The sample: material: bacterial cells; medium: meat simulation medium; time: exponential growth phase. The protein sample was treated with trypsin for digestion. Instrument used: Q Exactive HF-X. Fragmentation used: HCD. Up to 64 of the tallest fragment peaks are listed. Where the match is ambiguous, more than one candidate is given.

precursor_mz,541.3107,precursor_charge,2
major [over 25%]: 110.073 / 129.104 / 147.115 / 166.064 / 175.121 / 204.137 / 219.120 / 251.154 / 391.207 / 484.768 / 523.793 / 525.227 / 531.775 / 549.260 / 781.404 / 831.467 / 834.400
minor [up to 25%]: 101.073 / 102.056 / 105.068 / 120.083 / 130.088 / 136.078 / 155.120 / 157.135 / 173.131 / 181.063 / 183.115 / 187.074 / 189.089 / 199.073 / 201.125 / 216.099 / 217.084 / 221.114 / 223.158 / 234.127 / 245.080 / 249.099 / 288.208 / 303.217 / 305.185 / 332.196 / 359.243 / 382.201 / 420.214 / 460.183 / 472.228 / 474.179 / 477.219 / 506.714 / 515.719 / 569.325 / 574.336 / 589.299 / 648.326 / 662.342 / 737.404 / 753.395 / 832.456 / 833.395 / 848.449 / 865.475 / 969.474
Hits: {"LHGEVTIGGAK": "highly likely"}
Modifications: none; Molecular formula: C47H80N14O15; Mass error: +13.0 ppm; Share of listed intensity explained: 28%; Bond coverage: 4 of 10; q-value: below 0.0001; Measured neutral mass: 1080.607 Da; Residues the ladder does not order: G3-I7, G8-A10
Fragment annotation:
484.77,y10^2
831.47,y9
251.15,b2
129.10,y1-H2O
147.12,y1
110.07,Imm-H
223.16,a2
130.09,y1-NH3
201.13,y2-NH3
102.06,Imm-E
332.20,y4